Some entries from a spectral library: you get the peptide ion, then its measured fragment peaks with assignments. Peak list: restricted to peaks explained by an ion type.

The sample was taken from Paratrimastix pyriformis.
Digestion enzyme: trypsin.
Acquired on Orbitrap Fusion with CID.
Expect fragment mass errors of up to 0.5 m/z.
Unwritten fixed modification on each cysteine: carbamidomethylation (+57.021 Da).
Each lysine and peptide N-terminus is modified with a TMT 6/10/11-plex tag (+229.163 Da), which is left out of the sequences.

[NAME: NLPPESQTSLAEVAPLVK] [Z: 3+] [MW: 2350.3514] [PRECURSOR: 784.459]
mz,int,assignment
343.2,430,y4++
376.4,1074,y1
377.3,209,y1 iso1
457.3,1749,b2 or y2-H2O
475.3,585,y2
476.4,188,y2 iso1
583.5,863,b9-H2O++
640.1,2062,b10-H2O++
648.7,279,b10++
685.3,9999,y4
686.5,2773,y4 iso1
738.5,306,y5-H2O
749.2,1781,b12++
756.5,2406,y5
757.6,867,y5 iso1
798.6,5312,b13++
834.3,9721,b14++
855.5,431,y6
856.6,189,y6 iso1
984.6,665,y7
985.6,226,y7 iso1
Estimated confidence: near certain

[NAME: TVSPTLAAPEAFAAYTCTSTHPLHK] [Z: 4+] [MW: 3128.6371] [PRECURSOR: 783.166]
mz,int,assignment
376.3,469,y1
430.2,291,b2
450.5,2224,b7++
485.7,865,b8++
634.4,914,b11++
697.4,884,b5-H2O
698.5,396,b5-H2O iso1
721.0,6645,y17+++
743.5,929,b13++
744.3,1266,y18+++
768.3,1150,y19+++
823.0,2286,y12++
828.6,968,b6
858.9,1693,y13++
899.5,440,b7
931.9,850,y14++
970.6,4116,b8
971.6,1518,b8 iso1
1081.0,9999,y17++
Estimated confidence: near certain

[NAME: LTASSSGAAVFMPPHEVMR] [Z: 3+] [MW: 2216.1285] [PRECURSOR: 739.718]
mz,int,assignment
433.3,2571,y7++ or y11-NH3+++
452.7,2264,b8++
479.3,809,b9-H2O++
488.4,4113,b9++
515.3,691,b3
537.8,3654,b10++
611.3,2430,b11++
689.6,292,b5
721.7,330,y13++
768.4,889,y6
769.3,187,y6 iso1
865.6,9999,y7
904.6,760,b8
975.7,2275,b9
996.8,2702,y8
1074.6,1241,b10
1143.7,2297,y9
1144.6,389,y9 iso1
1221.9,532,b11
1242.7,362,y10
1352.9,995,b12
Estimated confidence: near certain